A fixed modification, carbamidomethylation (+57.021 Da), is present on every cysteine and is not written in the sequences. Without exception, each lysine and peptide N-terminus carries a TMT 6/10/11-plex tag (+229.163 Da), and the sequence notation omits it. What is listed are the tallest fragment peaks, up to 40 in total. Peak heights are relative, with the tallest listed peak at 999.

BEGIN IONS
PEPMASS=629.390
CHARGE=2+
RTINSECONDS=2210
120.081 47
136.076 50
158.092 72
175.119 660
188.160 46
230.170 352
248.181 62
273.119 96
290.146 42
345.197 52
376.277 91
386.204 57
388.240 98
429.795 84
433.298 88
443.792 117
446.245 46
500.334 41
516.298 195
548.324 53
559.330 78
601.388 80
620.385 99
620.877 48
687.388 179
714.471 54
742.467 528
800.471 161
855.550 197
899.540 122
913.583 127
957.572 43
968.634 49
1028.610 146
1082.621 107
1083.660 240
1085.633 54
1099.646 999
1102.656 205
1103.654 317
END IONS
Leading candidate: DTIQLVIAR, probability 99%
Modified residues: only the fixed ones; Elemental formula: C53[13C]4H101N14[15N]O16; Calculated monoisotopic mass: 1256.7655 Da; Explained intensity: 36%; Bond coverage: 7 of 8; Organism: Rattus norvegicus; Order not fixed by the main ion series: I7-A8
Interpreted peaks: 175.119 y1; 230.170 tag ion; 1083.660 b8; 687.388 b4; 800.471 b5; 913.583 y8; 899.540 b6; 620.385 parent-H2O 2+; 559.330 b3; 158.092 y1-NH3; 345.197 b1; 620.877 parent-NH3 2+; 446.245 b2

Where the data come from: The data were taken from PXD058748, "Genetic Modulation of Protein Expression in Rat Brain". The sample was prepared from Rattus norvegicus. Sample details: material: whole brain. The protease here was trypsin. Which instrument and fragmentation? Orbitrap Fusion and HCD.